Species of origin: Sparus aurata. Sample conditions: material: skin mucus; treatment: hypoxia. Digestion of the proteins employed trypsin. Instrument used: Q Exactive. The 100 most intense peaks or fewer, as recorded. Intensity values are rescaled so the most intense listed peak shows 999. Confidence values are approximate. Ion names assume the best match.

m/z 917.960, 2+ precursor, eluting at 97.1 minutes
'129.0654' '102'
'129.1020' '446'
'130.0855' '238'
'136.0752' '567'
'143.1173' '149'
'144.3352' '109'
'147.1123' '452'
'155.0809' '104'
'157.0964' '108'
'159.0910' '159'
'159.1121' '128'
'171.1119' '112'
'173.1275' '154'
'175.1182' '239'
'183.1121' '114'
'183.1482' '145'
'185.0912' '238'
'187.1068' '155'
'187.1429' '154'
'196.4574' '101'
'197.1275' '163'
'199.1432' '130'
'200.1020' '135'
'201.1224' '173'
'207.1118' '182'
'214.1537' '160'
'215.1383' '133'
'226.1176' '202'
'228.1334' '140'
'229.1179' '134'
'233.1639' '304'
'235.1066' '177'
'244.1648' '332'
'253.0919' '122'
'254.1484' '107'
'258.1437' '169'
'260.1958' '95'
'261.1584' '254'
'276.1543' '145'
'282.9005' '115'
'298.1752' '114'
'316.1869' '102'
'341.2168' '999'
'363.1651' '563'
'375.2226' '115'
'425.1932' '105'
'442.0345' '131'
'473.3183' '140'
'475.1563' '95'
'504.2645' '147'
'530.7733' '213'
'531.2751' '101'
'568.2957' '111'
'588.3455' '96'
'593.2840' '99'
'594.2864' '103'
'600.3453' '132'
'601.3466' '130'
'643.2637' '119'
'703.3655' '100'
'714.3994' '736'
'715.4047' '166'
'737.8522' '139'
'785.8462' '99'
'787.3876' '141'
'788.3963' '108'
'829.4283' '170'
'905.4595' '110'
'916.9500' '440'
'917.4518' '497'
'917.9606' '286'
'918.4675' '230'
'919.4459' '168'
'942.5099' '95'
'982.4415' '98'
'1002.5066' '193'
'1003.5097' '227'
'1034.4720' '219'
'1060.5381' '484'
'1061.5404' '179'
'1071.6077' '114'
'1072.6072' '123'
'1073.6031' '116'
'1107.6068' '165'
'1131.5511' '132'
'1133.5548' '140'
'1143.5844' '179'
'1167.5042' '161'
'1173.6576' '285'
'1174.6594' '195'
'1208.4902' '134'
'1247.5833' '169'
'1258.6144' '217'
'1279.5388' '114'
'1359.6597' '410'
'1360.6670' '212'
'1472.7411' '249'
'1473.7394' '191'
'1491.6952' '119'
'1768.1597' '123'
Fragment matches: 147.1123 y1 +K, 276.1543 y2 +E, 375.2226 y3 +V, 504.2645 y4 +E, 714.3994 y6 +PI, 829.4283 y7 +D, 942.5099 y8 +L, 1143.5844 y10 +SN, 1258.6144 y11 +D, 1359.6597 y12 +T, 1472.7411 y13 +L, 235.1066 b2 +YA, 363.1651 b3 +Q, 129.1020 y1-H2O, 130.0855 y1-NH3, 258.1437 y2-H2O, 207.1118 a2, 568.2957 int. PIEVE, 136.0752 immonium Y, 715.4047 y6 isotope, 1360.6670 y12 isotope, 1473.7394 y13 isotope
Peptide matches:
1) YAQLTDSNLDPIEVEK: 99%
Monoisotopic mass: 1833.8996 Da; Cleavages seen: 12 of 15; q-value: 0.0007; Termini: one end was not made by the enzyme; Residues the ladder does not order: Y1-A2, S7-N8, P11-I12